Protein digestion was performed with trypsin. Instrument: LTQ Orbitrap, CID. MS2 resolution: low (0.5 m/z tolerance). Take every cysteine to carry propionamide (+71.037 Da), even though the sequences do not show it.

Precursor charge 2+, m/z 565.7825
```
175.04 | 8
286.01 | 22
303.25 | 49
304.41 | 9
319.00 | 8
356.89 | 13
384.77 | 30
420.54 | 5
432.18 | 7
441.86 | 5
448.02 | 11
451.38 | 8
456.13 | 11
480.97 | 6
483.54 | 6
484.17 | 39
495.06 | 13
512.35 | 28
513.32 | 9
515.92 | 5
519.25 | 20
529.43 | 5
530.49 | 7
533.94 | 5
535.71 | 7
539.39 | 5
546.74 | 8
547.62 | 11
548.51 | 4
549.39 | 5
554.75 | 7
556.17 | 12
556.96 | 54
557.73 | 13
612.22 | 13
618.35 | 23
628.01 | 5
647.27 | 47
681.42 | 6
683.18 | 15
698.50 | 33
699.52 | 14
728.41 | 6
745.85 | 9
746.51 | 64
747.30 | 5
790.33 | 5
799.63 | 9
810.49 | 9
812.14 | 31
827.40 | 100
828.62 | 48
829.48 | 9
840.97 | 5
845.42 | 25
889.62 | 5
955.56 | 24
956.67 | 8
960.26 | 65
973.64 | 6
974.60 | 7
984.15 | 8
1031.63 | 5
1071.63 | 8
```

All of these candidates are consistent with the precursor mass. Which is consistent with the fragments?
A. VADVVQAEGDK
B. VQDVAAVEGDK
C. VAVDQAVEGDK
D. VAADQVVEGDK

Choice A (VADVVQAEGDK).

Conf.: 0.90
Ion assignments: 286.01 b3, 319.00 y3, 448.02 y4, 456.13 a5, 484.17 b5, 519.25 y5, 556.96 precursor-H2O 2+, 612.22 b6, 647.27 y6, 683.18 b7, 746.51 y7, 812.14 b8, 845.42 y8, 960.26 y9